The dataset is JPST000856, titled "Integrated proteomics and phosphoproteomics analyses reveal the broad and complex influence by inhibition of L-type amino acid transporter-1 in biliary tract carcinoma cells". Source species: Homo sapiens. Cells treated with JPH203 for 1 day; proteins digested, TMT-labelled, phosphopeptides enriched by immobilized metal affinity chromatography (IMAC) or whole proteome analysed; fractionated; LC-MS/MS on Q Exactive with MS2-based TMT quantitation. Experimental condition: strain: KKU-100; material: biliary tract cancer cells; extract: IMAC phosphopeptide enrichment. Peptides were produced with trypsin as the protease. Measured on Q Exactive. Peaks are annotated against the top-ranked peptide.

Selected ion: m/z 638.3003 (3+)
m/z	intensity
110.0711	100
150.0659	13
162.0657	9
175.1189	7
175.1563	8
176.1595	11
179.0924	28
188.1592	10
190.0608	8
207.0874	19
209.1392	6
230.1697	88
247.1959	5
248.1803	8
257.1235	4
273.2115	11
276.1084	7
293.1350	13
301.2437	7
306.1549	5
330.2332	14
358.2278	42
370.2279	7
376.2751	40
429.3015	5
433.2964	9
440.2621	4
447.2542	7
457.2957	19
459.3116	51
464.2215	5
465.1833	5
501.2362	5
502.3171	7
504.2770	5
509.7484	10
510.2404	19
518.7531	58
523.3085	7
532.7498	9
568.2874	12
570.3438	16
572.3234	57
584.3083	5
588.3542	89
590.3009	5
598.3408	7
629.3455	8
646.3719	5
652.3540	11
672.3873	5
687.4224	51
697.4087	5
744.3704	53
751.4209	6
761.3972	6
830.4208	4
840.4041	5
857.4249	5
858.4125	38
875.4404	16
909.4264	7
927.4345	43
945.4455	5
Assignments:
110.0711,H immonium
588.3542,y3-CH4SO
230.1697,tag ion
572.3234,b3
744.3704,b5
687.4224,y4-CH4SO
459.3116,y2-CH4SO
927.4345,b7-H3PO4
358.2278,b1
376.2751,y1
858.4125,b6
457.2957,b2
330.2332,a1
652.3540,y3
532.7498,b8-H3PO4++
629.3455,b4
523.3085,y2
751.4209,y4
429.3015,a2
840.4041,b6-H2O
830.4208,a6
Ranking:
1. [+229.1629]-QVDGDNS[+79.9663]HVEM[+15.9949]K[+229.1629] [99%]
Elemental formula: C70[13C]8H128N19[15N]2O30PS; Calculated mass: 1911.8803 Da; Cleavages seen: 10 of 11; Protein match: Transferrin receptor protein 1 (TFRC, P02786); Position in protein: 28-39; Order taken from the database: S7-H8